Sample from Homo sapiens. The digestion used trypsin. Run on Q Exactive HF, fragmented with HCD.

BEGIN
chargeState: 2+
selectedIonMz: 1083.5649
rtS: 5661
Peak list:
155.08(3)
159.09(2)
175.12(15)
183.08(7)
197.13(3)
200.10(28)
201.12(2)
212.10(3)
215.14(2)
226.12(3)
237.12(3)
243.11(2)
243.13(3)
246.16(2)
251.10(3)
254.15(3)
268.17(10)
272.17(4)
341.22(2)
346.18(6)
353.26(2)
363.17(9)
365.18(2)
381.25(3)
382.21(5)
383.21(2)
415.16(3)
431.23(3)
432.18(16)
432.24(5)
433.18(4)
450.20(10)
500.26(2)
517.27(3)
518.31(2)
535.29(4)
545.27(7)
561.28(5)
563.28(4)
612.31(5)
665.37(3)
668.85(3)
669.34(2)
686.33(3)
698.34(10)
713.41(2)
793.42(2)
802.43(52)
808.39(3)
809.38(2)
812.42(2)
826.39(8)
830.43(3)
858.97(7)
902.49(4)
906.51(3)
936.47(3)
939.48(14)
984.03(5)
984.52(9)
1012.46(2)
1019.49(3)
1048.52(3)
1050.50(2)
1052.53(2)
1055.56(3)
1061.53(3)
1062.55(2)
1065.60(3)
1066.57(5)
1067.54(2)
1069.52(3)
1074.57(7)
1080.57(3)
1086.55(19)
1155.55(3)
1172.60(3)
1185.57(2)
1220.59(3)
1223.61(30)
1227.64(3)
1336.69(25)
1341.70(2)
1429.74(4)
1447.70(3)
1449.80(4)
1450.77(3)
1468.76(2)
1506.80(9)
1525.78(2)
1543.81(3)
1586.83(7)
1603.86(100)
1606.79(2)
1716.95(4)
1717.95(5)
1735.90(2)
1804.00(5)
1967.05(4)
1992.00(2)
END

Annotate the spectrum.
1603.86 is y13, 802.43 is y13^2+, 1223.61 is y9, 200.10 is b2, 1336.69 is y10, 1086.55 is y8, 432.18 is b4-H2O, 175.12 is y1, 939.48 is y7, 698.34 is y5, 450.20 is b4, 268.17 is internal LPG, 1506.80 is y12, 363.17 is b3, 826.39 is y6, 1074.57 is precursor-H2O^2+, 1586.83 is y13-NH3, 545.27 is b5-H2O, 183.08 is b2-NH3, 858.97 is y14^2+, 1717.95 is y14 M+1, 432.24 is y3, 561.28 is y4, 1804.00 is y15, 984.03 is y16^2+, 612.31 is y9^2+, 1716.95 is y14, 563.28 is b5, 902.49 is y15^2+, 433.18 is b4-NH3, 1449.80 is y11, 1967.05 is y16, 535.29 is a5, 251.10 is internal YS, 1227.64 is b11, 668.85 is y10^2+, 381.25 is internal LPGI, 808.39 is y6-H2O, 155.08 is internal PG, 1080.57 is b10, 1450.77 is b13-H2O, 1069.52 is y8-NH3, 830.43 is b8, 201.12 is internal SL, 246.16 is y2, 159.09 is W immonium, 812.42 is b8-H2O, 809.38 is y6-NH3, 793.42 is y13-H2O^2+, 1992.00 is b17

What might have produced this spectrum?
AQYSLPGILHFLQHEWAR (high)

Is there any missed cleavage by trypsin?
It has none.

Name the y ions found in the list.
y1, y2, y3, y4, y5, y6, y7, y8, y9, y10, y11, y12, y13, y14, y15 and y16.

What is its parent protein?
Striatin (STRN, O43815), residues 45 to 62.